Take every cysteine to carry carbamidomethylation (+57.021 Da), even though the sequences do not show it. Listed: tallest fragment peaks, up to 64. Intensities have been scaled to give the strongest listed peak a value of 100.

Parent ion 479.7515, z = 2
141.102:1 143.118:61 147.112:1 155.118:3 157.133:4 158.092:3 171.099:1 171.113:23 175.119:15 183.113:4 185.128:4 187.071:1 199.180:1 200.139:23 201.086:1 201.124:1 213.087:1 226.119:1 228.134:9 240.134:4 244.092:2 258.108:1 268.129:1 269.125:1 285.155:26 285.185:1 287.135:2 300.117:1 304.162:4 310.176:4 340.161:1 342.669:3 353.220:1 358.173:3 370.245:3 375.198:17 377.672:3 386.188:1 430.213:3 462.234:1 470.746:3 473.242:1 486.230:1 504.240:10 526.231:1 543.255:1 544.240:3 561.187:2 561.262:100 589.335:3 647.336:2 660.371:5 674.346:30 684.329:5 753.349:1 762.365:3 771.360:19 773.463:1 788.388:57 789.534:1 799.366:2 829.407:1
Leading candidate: GINLGEAER
Probability correct: 99%
Next best: none close
Modified residues: none
Precursor mass error: +0.5 ppm
Matched intensity: 84%
Bonds covered: 7 of 8
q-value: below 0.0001
Taxon: Bdellovibrio bacteriovorus
Precursor neutral mass: 957.488 Da
Matched peaks:
175.119,y1
304.162,y2
375.198,y3
504.240,y4
561.262,y5
674.346,y6
788.388,y7
171.113,b2
285.155,b3
158.092,y1-NH3
287.135,y2-NH3
358.173,y3-NH3
486.230,y4-H2O
543.255,y5-H2O
544.240,y5-NH3
771.360,y7-NH3
386.188,y7-NH3^2+
268.129,b3-NH3
143.118,a2
470.746,parent-H2O^2+
187.071,internal GE
200.139,internal IN-CO
201.086,internal EA
228.134,internal IN
258.108,internal GEA

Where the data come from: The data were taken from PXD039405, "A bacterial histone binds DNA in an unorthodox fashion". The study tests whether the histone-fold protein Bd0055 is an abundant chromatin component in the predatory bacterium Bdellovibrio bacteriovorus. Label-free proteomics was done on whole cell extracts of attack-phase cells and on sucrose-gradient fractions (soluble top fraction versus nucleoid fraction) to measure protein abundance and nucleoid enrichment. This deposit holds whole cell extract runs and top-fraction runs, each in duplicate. The sample: organism: Bdellovibrio bacteriovorus; material: cells; extract: whole cell extract; method: Q Exactive, HCD, 120 min gradient. Digestion enzyme: trypsin. Fragmentation: HCD.